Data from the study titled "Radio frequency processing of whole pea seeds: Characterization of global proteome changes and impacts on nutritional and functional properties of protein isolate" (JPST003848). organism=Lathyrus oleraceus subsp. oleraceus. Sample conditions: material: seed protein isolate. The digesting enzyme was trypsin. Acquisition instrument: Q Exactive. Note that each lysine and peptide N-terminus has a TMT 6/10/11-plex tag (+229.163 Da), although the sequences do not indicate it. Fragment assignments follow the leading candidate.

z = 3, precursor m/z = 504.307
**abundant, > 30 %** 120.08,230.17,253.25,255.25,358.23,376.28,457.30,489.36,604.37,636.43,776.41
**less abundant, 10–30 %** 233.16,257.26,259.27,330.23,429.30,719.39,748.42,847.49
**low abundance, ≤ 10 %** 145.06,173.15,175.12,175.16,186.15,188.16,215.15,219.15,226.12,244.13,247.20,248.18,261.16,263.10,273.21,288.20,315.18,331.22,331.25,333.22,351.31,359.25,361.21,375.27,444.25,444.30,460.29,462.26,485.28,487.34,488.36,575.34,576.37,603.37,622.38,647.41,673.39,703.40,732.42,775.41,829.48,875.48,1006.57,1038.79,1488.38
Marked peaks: 376.28 [y1] | 489.36 [y2] | 636.43 [y3] | 358.23 [b1] | 457.30 [b2] | 604.37 [b3] | 719.39 [b4] | 776.41 [b5] | 875.48 [b6] | 359.25 [y1-NH3] | 330.23 [a1] | 429.30 [a2] | 576.37 [a3] | 748.42 [a5] | 847.49 [a6] | 233.16 [int(FL-CO)] | 261.16 [int(FL)] | 263.10 [int(FN[+0.9840])] | 120.08 [F immonium] | 230.17 [whole tag]
What it could be:
#1 QVFN[+0.9840]GVFLK, probability 99%
Molecular formula: C67[13C]8H117N13[15N]2O17
Monoisotopic mass: 1509.8961 Da
Bond coverage: 8 of 8